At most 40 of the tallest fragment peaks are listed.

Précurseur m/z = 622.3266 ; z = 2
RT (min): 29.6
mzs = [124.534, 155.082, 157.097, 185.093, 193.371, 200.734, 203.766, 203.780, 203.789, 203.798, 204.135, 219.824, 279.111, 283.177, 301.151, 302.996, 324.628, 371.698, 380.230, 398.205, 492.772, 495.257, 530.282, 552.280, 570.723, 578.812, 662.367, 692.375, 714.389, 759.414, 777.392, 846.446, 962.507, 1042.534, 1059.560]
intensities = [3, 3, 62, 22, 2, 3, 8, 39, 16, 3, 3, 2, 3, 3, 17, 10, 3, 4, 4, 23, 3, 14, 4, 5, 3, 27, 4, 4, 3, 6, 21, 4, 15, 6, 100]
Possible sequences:
1. SPPGKPQGPPPQG (confidence 0.99)
Mods: none; Elemental formula: C55H86N16O17; Theoretical neutral mass: 1242.6357 Da; Cleavages seen: 8 of 12; Residues whose order the peaks leave open: G4-K5, P6-Q7, P11-G13
Interpreted peaks: 1059.560 -> y11, 157.097 -> a2, 578.812 -> y12++, 398.205 -> y4, 185.093 -> b2, 777.392 -> y8, 301.151 -> y3, 962.507 -> y10, 495.257 -> y5, 1042.534 -> y11-NH3, 552.280 -> y6, 530.282 -> y11++, 846.446 -> b9, 380.230 -> internal PPGK, 692.375 -> b7, 283.177 -> internal PGK, 155.082 -> internal PG

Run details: Source organism: Homo sapiens. Sample conditions: material: saliva; clinical group: healthy. Fragmentation: HCD.